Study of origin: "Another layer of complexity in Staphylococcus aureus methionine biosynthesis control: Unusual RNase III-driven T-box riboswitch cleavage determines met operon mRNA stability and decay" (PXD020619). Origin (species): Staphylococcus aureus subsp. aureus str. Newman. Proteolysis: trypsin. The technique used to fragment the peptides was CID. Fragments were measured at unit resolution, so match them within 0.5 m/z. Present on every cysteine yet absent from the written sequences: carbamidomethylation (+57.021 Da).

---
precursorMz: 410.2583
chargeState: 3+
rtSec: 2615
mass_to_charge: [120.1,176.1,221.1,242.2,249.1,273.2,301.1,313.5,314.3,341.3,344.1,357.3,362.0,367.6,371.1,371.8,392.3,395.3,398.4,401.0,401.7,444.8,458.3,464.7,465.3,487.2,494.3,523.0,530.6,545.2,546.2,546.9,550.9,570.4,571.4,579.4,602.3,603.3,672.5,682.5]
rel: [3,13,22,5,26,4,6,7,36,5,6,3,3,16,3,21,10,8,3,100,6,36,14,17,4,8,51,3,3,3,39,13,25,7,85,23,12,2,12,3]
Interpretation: AGLVVANDK[Label:13C(6)15N(2)]VVK[Label:13C(6)15N(2)]
P(correct): 80%
Fragment ions:
mz,ion
395.3,y7(2+)
444.8,y8(2+)
494.3,y9(2+)
550.9,y10(2+)
367.6,y10(3+)
579.4,y11(2+)
242.2,b3
341.3,b4